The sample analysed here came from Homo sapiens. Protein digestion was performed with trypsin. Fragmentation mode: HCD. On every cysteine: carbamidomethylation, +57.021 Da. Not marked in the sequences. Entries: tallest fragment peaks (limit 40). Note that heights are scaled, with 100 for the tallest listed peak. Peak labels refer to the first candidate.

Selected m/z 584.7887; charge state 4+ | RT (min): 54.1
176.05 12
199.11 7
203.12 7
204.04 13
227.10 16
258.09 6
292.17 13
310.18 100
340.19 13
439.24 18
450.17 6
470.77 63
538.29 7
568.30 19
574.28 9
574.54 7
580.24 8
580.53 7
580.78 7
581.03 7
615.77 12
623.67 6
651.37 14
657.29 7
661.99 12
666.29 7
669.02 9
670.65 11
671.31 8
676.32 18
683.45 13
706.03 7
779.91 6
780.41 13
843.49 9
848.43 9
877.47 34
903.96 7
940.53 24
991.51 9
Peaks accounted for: y2 +YK (310.18); y4 +LD (538.29); y5 +L (651.37); y6 +E (780.41); y7 +P (877.47); y7 2+ (439.24); y16 3+ (669.02); b1 +[Carbamyl]-C (204.04); b6 2+ (450.17); b8 2+ +LF (580.24); b9 2+ +A (615.77); b10 2+ +T (666.29); b16 3+ (676.32); y2-H2O (292.17); b10-H2O 2+ (657.29); a1 (176.05); precursor-NH3 4+ (580.53); int PE-CO (199.11); int PE (227.10); int PEL (340.19); int PELLD (568.30)
Proposed peptide: [Carbamyl]-CQHCNRLFATKPELLDYK (0.99)
Formula: C101H158N30O30S2 | Explained intensity: 61% | Bond coverage: 11 of 17 | Protein match: Zinc finger MYM-type protein 4 (ZMYM4, Q5VZL5) | Taxon: Homo sapiens | Precursor neutral mass: 2335.126 Da | Order not shown by the fragments: H3-R6, L7-F8, L15-D16, Y17-K18